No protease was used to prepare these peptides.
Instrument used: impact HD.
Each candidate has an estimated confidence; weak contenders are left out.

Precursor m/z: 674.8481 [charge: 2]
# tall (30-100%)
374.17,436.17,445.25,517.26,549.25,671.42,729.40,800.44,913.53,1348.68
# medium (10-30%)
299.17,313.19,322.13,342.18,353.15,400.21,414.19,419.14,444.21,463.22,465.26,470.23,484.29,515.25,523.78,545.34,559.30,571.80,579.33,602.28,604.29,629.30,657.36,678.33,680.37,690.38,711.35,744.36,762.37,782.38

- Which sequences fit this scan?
  PEFARKALNDTS
How sure: confident

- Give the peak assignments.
  internal-ALN at 299.17, y3+ at 322.13, b3+ at 374.17, y4-NH3+ at 419.14, y4+ at 436.17, internal-LNDT at 444.21, y5+ at 549.25, b10++ at 571.80, y6-H2O+ at 602.28, b6+ at 729.40, b7+ at 800.44, b8+ at 913.53, precursor+ at 1348.68

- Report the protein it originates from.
  Spermidine synthase (Cadr_000013215, A0A5N4DBJ0), residues 260 to 271.

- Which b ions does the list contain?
  b3, b6, b7, b8 and b10.